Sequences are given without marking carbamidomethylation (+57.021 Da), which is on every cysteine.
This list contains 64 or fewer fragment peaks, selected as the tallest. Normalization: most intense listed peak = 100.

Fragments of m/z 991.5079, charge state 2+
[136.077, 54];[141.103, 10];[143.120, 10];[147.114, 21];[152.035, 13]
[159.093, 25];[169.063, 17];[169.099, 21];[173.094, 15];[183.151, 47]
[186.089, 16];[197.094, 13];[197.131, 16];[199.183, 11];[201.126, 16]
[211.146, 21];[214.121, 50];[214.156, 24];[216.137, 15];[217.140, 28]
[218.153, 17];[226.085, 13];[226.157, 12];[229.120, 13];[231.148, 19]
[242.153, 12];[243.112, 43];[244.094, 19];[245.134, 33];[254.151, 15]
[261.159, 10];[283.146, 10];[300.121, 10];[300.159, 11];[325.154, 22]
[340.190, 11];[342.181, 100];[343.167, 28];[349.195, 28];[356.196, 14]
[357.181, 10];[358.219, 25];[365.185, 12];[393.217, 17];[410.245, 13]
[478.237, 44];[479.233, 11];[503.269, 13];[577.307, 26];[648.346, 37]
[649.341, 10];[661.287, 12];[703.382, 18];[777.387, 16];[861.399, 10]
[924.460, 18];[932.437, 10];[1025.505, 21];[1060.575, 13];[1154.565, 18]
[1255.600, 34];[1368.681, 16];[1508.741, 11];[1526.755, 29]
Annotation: y1+ +K 147.114 | y2+ +A 218.153 | y3+ +M 349.195 | y4+ +E 478.237 | y5+ +V 577.307 | y6+ +A 648.346 | y7+ +E 777.387 | y8+ +F 924.460 | y9+ +T 1025.505 | y11+ +TE 1255.600 | y12+ +L 1368.681 | y14+ +GT 1526.755 | b2+ +VN 214.121 | b3+ +Q 342.181 | y2-NH3+ 201.126 | y14-H2O+ 1508.741 | b2-NH3+ 197.094 | b3-NH3+ 325.154 | internal QI-CO 214.156 | internal VE 229.120 | internal QI 242.153 | internal NQ 243.112 | internal EAV 300.159 | internal NQI 356.196 | y4+ iso1 479.233 | y6+ iso1 649.341
Match: VNQIGTLTETFEAVEMAK with an M+1 precursor
Confidence in the match: 0.90
Competing matches: none
Molecular formula: C86H141N21O30S
Residues whose order the peaks leave open: V1-N2, G5-T6, T8-E9

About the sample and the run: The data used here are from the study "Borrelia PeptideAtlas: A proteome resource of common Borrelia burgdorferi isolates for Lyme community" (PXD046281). The sample comes from Borreliella burgdorferi. Experimental condition: strain: B31; time: stationary phase; method: Q Exactive.